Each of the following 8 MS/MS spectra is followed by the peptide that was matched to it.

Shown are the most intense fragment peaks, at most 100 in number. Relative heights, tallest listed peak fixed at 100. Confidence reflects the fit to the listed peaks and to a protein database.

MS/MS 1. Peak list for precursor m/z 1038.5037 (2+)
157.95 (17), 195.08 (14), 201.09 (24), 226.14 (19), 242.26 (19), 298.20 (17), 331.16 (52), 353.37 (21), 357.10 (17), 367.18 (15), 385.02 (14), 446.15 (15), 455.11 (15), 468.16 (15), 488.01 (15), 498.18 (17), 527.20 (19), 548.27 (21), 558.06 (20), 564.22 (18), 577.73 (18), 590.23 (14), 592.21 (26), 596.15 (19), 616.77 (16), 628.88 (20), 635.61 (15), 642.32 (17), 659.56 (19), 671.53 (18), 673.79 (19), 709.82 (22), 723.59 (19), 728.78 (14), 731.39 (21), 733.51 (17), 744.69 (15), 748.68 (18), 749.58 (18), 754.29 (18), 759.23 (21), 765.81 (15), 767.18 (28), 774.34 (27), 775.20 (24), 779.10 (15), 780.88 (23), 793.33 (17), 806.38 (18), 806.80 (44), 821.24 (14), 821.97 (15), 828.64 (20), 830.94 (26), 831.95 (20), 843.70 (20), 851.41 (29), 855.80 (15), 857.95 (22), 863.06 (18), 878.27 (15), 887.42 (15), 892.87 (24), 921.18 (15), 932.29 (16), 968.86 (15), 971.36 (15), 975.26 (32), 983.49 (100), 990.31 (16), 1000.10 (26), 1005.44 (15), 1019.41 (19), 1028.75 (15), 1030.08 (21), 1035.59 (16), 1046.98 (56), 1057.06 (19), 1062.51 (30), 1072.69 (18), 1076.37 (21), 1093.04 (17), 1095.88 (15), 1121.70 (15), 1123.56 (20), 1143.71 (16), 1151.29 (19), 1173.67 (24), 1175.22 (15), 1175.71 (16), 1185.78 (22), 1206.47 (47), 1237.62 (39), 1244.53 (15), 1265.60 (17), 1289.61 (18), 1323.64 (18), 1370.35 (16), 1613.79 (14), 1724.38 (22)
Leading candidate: EAVTPQQM[Oxidation]QELVDM[Oxidation]LSPK
Chance of being right: 90%
Assignments: 201.09 = b2+; 226.14 = y2-H2O+; 331.16 = y3+; 498.18 = b5+; 754.29 = b7+; 1175.71 = y10+

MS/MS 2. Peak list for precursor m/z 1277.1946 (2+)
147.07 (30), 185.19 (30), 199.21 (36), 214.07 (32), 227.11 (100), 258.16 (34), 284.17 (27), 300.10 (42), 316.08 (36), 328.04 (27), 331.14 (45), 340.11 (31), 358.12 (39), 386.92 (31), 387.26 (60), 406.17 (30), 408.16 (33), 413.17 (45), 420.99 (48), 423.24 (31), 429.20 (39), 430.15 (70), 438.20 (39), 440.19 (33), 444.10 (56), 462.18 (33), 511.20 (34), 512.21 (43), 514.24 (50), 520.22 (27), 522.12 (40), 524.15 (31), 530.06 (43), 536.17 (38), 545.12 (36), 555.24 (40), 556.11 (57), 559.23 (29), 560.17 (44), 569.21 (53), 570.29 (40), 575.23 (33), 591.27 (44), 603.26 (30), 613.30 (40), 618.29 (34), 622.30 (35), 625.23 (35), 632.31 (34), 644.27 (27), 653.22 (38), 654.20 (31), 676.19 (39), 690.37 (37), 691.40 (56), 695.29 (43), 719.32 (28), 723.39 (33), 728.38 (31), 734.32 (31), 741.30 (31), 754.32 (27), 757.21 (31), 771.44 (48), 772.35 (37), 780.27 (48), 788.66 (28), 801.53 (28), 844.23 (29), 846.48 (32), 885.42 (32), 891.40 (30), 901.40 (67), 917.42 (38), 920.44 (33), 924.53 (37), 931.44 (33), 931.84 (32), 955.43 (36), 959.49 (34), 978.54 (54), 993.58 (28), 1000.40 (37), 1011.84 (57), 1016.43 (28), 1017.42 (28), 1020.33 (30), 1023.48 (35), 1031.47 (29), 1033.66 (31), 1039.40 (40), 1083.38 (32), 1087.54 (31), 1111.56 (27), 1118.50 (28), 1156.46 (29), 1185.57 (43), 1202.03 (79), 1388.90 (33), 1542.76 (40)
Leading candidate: LILLTDTAGILEDYHNPDSLIVK
Chance of being right: 90%
Assignments: 147.07 = y1+; 199.21 = a2+; 227.11 = b2+; 340.11 = b3+; 559.23 = y5+; 754.32 = y7-NH3+; 771.44 = y7+; 885.42 = y8+; 993.58 = b10-H2O+; 1185.57 = y10+; 1542.76 = y13+

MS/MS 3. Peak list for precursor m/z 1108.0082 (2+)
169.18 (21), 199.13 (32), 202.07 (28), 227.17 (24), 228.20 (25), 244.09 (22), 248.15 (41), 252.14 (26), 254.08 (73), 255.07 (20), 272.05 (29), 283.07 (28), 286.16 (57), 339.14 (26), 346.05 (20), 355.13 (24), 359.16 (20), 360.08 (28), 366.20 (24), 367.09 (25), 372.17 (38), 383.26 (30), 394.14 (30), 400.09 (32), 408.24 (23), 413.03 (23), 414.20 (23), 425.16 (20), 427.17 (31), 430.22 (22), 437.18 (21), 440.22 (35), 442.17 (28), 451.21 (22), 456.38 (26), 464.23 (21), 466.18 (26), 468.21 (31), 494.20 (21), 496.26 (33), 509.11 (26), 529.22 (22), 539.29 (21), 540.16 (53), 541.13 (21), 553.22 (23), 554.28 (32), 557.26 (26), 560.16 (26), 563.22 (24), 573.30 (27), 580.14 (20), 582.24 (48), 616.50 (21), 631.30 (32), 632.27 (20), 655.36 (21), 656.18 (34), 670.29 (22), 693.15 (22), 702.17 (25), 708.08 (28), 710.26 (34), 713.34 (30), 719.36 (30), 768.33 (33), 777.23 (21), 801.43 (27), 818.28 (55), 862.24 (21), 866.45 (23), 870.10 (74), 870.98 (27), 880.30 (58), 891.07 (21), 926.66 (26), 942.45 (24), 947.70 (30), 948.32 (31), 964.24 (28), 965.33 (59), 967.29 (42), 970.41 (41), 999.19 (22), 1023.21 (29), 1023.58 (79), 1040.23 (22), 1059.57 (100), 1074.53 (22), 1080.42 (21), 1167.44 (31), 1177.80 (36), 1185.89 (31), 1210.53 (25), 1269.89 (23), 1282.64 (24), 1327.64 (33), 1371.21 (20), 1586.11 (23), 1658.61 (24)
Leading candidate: ASIVGEITYNSDFYDYETK
Chance of being right: 99%
Assignments: 244.09 = a3+; 248.15 = y2+; 254.08 = b3-H2O+; 272.05 = b3+; 359.16 = y3-H2O+; 360.08 = y3-NH3+; 529.22 = a6+; 539.29 = b6-H2O+; 540.16 = y4+; 541.13 = y4+ iso1; 557.26 = b6+; 655.36 = y5+; 670.29 = b7+; 818.28 = y6+; 965.33 = y7+; 1080.42 = y8+; 1167.44 = y9+; 1658.61 = y13+

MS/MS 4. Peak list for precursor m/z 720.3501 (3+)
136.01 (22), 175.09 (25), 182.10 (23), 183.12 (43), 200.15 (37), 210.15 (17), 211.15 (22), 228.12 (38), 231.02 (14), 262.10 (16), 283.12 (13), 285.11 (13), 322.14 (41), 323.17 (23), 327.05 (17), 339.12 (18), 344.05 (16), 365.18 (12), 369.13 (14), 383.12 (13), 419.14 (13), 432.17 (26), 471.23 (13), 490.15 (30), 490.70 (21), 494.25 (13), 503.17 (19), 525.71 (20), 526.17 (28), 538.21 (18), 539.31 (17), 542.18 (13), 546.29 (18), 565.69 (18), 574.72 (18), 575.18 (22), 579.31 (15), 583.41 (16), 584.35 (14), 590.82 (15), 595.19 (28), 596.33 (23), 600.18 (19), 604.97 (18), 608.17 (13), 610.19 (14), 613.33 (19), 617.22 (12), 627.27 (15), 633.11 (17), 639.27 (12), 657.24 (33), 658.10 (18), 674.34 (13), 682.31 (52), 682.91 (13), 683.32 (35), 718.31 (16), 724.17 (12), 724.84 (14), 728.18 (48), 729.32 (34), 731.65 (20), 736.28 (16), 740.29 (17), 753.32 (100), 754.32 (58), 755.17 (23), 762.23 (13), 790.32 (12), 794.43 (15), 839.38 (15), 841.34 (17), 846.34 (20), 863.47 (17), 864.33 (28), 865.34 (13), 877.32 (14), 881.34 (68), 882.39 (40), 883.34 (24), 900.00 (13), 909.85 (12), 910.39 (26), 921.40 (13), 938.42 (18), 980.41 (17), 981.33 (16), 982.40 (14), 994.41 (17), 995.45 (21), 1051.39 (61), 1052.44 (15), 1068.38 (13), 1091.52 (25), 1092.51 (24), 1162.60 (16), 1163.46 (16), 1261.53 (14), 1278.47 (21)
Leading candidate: QVIPC[Carbamidomethyl]HFDAPIQASGSEFR
Chance of being right: 99%
Assignments: 175.09 = y1+; 200.15 = a2+; 228.12 = b2+; 322.14 = y2+; 538.21 = y4+; 546.29 = y10++; 583.41 = b10++; 595.19 = y5+; 639.27 = y12++; 682.31 = y6+; 718.31 = b6-NH3+; 736.28 = y7-NH3+; 753.32 = y7+; 754.32 = y7+ iso1; 864.33 = y8-NH3+ or b7-H2O+; 881.34 = y8+; 909.85 = y16++; 980.41 = b8-NH3+; 994.41 = y9+; 1068.38 = b9+; 1091.52 = y10+; 1162.60 = y11+

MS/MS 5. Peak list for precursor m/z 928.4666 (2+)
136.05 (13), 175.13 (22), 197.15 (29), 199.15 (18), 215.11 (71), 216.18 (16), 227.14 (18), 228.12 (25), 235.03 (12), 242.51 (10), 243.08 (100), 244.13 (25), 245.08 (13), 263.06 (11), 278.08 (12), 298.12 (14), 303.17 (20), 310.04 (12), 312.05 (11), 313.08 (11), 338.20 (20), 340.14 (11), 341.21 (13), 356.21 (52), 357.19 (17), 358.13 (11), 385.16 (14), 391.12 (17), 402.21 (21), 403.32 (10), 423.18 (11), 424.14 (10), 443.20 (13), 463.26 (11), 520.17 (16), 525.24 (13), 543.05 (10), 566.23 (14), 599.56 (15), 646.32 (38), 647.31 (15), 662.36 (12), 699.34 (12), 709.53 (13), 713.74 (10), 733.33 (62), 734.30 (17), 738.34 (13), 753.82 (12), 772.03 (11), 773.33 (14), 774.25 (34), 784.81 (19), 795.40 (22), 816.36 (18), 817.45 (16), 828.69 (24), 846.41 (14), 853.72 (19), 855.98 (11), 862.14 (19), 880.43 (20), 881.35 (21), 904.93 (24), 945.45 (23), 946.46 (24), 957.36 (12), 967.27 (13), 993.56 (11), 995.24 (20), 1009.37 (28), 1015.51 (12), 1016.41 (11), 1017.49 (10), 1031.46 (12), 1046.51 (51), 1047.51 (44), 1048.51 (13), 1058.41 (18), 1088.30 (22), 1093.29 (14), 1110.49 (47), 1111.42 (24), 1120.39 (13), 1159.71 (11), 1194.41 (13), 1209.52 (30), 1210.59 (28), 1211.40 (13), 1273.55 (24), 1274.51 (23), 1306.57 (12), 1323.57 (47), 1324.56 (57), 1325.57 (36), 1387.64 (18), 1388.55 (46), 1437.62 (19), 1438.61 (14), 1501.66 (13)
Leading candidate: ELIINYTEM[Oxidation]SPFVQR
Chance of being right: 99%
Assignments: 136.05 = imm Y; 175.13 = y1+; 215.11 = a2+; 243.08 = b2+; 303.17 = y2+; 338.20 = b3-H2O+; 356.21 = b3+; 357.19 = b3+ iso1; 385.16 = y3-NH3+; 402.21 = y3+; 566.23 = b5-NH3+; 646.32 = y5+; 647.31 = y5+ iso1; 733.33 = y6+; 734.30 = y6+ iso1; 880.43 = y7+; 1009.37 = y8+; 1110.49 = y9+; 1111.42 = y9+ iso1; 1273.55 = y10+; 1274.51 = y10+ iso1; 1387.64 = y11+; 1437.62 = b12-NH3+; 1438.61 = b12-NH3+ iso1

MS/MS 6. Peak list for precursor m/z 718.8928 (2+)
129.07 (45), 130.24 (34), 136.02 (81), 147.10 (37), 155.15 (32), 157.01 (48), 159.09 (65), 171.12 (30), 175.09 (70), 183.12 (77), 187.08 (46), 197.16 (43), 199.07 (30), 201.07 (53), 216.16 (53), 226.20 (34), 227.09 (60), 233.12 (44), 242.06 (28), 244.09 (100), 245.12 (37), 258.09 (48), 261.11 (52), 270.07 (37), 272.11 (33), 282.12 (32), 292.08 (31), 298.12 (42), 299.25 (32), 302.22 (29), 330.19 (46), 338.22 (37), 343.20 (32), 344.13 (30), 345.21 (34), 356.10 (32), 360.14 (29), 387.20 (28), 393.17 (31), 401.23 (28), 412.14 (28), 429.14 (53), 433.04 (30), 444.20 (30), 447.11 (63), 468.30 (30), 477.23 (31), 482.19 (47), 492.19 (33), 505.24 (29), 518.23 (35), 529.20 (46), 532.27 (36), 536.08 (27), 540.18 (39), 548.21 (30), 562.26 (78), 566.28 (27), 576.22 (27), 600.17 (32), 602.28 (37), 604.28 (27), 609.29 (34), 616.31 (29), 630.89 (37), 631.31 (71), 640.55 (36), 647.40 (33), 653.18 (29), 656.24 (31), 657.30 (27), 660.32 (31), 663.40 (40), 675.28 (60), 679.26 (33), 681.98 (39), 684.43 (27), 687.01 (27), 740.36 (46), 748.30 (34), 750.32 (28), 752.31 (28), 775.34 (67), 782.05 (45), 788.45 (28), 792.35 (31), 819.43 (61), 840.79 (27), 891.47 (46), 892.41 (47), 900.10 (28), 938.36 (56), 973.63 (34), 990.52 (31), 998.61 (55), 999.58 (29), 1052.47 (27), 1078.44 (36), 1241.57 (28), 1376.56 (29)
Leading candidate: VPYSVFIQQVEK
Chance of being right: 90%
Assignments: 129.07 = y1-H2O+; 136.02 = imm Y; 147.10 = y1+; 197.16 = b2+; 360.14 = b3+; 429.14 = b4-H2O+; 447.11 = b4+; 631.31 = y5+; 788.45 = b7-H2O+; 891.47 = y7+; 990.52 = y8+

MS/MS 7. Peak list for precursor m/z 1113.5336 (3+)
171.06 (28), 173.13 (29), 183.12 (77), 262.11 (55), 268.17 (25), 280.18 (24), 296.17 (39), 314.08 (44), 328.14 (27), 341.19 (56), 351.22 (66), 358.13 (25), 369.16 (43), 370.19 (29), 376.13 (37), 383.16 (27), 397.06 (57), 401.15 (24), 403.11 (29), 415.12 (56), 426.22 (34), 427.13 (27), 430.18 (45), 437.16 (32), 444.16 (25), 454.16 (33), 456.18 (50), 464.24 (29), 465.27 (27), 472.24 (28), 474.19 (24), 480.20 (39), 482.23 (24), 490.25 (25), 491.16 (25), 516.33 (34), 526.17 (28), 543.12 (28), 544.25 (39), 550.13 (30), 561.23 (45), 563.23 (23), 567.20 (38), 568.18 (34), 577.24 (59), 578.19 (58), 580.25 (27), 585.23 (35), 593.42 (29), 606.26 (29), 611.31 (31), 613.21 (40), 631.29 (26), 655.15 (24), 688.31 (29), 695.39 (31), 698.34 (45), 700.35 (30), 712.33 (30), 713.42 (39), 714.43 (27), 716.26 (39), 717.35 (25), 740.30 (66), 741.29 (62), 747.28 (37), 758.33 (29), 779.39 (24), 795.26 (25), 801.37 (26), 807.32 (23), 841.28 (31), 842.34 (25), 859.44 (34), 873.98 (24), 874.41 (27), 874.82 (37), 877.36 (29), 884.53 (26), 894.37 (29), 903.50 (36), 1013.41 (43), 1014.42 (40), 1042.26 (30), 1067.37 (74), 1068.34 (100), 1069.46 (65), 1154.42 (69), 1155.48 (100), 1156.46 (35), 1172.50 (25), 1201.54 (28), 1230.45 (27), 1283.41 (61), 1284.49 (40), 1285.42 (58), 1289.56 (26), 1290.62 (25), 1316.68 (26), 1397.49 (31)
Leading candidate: LSLSADEPISPTDTFPLGTLESPTEYSNNDK
Chance of being right: 90%
Assignments: 173.13 = a2+; 262.11 = y2+; 296.17 = b3-H2O+; 314.08 = b3+; 358.13 = y3-H2O+; 376.13 = y3+; 383.16 = b4-H2O+; 401.15 = b4+; 444.16 = a5+; 454.16 = b5-H2O+; 472.24 = b5+; 490.25 = y4+; 577.24 = y5+; 688.31 = a7+; 716.26 = b7+; 740.30 = y6+; 795.26 = b8-H2O+; 873.98 = y16-H2O++; 1013.41 = b10+; 1067.37 = y9+; 1154.42 = y10+; 1283.41 = y11+; 1284.49 = y11+ iso1

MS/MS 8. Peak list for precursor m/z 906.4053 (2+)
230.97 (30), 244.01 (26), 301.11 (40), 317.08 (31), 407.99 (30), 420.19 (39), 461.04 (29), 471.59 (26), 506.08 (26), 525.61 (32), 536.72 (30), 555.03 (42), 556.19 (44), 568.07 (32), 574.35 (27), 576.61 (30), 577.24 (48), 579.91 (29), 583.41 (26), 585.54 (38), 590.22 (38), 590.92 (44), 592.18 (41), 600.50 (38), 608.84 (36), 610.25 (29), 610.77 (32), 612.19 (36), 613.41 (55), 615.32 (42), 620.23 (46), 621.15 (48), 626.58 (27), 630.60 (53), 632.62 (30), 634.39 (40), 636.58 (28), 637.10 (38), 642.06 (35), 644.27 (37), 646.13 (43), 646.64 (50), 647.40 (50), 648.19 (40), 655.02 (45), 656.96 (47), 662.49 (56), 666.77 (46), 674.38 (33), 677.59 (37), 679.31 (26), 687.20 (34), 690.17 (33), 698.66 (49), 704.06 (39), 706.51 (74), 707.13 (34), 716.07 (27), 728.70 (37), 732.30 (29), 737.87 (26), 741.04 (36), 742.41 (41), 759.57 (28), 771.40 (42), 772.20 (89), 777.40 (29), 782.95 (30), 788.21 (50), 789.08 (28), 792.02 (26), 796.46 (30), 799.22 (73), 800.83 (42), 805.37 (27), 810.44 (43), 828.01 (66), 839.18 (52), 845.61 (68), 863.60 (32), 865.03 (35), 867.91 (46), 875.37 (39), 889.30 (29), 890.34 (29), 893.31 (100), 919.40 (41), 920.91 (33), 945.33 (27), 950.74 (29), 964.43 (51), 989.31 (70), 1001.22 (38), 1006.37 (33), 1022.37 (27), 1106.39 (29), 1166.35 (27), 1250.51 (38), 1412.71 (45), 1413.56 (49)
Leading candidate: DQGVYENLTATNDESR
Chance of being right: 90%
Assignments: 244.01 = b2+; 301.11 = b3+; 506.08 = y4+; 620.23 = y5+; 893.31 = y8+; 919.40 = b8+; 1006.37 = y9+; 1412.71 = y12+; 1413.56 = y12+ iso1

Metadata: The specimen is from Trichodesmium erythraeum IMS101. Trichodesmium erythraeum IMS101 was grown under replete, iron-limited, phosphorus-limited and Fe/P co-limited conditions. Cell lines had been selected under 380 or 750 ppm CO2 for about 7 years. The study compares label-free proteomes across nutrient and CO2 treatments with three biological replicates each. The sample: strain: IMS101. The digestion used trypsin. Acquisition was done on Orbitrap Fusion. Fragment m/z values are accurate only to about 0.5.